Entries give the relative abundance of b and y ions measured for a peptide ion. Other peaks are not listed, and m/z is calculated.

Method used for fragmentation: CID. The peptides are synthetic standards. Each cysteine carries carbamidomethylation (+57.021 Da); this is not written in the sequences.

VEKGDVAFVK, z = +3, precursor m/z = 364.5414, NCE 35
147.113 (I=5) <y1>
197.128 (I=5) <y3++>
229.118 (I=20) <b2>
232.647 (I=8) <y4++>
246.181 (I=9) <y2>
265.134 (I=14) <b5++>
282.181 (I=5) <y5++>
314.669 (I=12) <b6++>
350.187 (I=13) <b7++>
393.250 (I=42) <y3>
414.235 (I=1) <b4>
423.721 (I=14) <b8++>
432.253 (I=36) <y8++>
464.287 (I=41) <y4>
473.256 (I=2) <b9++>
496.774 (I=100) <y9++>
529.262 (I=12) <b5>
563.355 (I=5) <y5>
628.330 (I=11) <b6>
699.367 (I=3) <b7>
735.404 (I=4) <y7>
846.436 (I=2) <b8>

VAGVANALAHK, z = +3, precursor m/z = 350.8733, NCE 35
171.113 (I=9) <b2>
362.709 (I=2) <y7++>
412.243 (I=11) <y8++>
440.754 (I=100) <y9++>
468.293 (I=1) <y4>
476.272 (I=45) <y10++>

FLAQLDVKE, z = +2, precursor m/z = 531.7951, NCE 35
261.160 (I=30) <b2>
276.155 (I=17) <y2>
332.197 (I=8) <b3>
375.224 (I=17) <y3>
401.719 (I=6) <y7++>
458.269 (I=9) <b8++>
460.255 (I=9) <b4>
490.251 (I=15) <y4>
573.340 (I=8) <b5>
603.335 (I=19) <y5>
688.366 (I=18) <b6>
731.393 (I=18) <y6>
787.435 (I=30) <b7>
802.430 (I=100) <y7>
915.530 (I=17) <b8>

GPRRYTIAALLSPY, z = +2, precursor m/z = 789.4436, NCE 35
279.134 (I=32) <y2>
311.183 (I=4) <b3>
366.166 (I=16) <y3>
422.743 (I=3) <b7++>
458.262 (I=15) <b8++>
467.284 (I=8) <b4>
493.780 (I=48) <b9++>
550.322 (I=80) <b10++>
592.334 (I=2) <y5>
606.864 (I=81) <b11++>
630.347 (I=4) <b5>
634.356 (I=2) <y11++>
650.380 (I=100) <b12++>
663.371 (I=2) <y6>
698.907 (I=43) <b13++>
712.406 (I=22) <y12++>
731.395 (I=2) <b6>
760.933 (I=3) <y13++>
844.479 (I=4) <b7>
915.516 (I=5) <b8>
986.553 (I=6) <b9>
1099.637 (I=6) <b10>
1212.721 (I=9) <b11>
1267.704 (I=12) <y11>
1299.753 (I=4) <b12>

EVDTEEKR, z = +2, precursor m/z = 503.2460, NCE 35
175.119 (I=16) <y1>
229.118 (I=10) <b2>
281.153 (I=8) <y4++>
303.214 (I=100) <y2>
331.677 (I=42) <y5++>
344.145 (I=5) <b3>
389.190 (I=63) <y6++>
416.190 (I=2) <b7++>
432.257 (I=37) <y3>
438.725 (I=63) <y7++>
445.193 (I=8) <b4>
561.299 (I=31) <y4>
574.235 (I=8) <b5>
662.347 (I=35) <y5>
703.278 (I=31) <b6>
777.374 (I=85) <y6>
831.373 (I=5) <b7>
876.442 (I=2) <y7>

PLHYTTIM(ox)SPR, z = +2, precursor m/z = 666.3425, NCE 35
272.172 (I=3) <y2>
348.203 (I=26) <b3>
359.204 (I=10) <y3>
492.745 (I=1) <y8++>
506.239 (I=11) <y4>
511.266 (I=22) <b4>
561.274 (I=100) <y9++>
579.287 (I=3) <b10++>
612.314 (I=11) <b5>
617.816 (I=12) <y10++>
619.323 (I=14) <y5>
713.362 (I=6) <b6>
720.371 (I=24) <y6>
821.419 (I=60) <y7>
826.446 (I=6) <b7>
973.481 (I=8) <b8>
984.482 (I=65) <y8>
1060.513 (I=4) <b9>
1121.541 (I=8) <y9>

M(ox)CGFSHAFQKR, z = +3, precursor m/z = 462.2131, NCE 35
175.119 (I=3) <y1>
289.674 (I=1) <y4++>
303.214 (I=1) <y2>
308.073 (I=9) <b2>
325.193 (I=6) <y5++>
365.095 (I=1) <b3>
368.631 (I=8) <b6++>
393.722 (I=3) <y6++>
404.149 (I=10) <b7++>
431.272 (I=8) <y3>
437.238 (I=10) <y7++>
510.772 (I=12) <y8++>
539.283 (I=100) <y9++>
578.341 (I=10) <y4>
605.760 (I=3) <b10++>
619.298 (I=15) <y10++>
649.378 (I=7) <y5>
1082.418 (I=1) <b9>